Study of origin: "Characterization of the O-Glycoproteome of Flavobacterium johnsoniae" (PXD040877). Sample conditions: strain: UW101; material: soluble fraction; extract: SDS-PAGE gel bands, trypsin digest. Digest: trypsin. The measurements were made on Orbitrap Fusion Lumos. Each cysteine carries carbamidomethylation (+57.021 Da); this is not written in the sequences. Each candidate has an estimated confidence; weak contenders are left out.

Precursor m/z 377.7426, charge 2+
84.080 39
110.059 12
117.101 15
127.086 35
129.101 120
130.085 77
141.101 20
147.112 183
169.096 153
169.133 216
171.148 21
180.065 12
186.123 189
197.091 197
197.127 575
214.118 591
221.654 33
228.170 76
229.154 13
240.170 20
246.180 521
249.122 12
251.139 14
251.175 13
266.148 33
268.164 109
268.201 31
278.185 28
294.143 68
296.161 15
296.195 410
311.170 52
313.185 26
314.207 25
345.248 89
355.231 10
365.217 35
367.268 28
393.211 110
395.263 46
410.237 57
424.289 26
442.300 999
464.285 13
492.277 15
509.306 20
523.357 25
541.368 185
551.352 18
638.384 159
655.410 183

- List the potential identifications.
  #1 VNVPVVK | firm

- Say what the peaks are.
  {"immonium K-NH3": 84.080, "y1-H2O": 129.101, "y1-NH3": 130.085, "y1": 147.112, "int VP-CO": 169.133, "a2": 186.123, "b2-NH3": 197.091, "int VP": 197.127, "b2": 214.118, "y4 2+": 221.654, "y2-H2O": 228.170, "y2-NH3": 229.154, "y2": 246.180, "b3-NH3": 296.161, "int VPV": 296.195, "int NVP": 311.170, "b3": 313.185, "y3": 345.248, "b4-NH3": 393.211, "int VPVV": 395.263, "b4": 410.237, "y4-H2O": 424.289, "y4": 442.300, "b5-NH3": 492.277, "b5": 509.306, "y5": 541.368, "y6-NH3": 638.384, "y6": 655.410}

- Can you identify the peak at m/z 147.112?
  That peak, m/z 147.112, is y1: the last residue (K), charge 1+.

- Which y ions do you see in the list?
  y1, y2, y3, y4, y5 and y6.

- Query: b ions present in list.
  b2, b3, b4 and b5.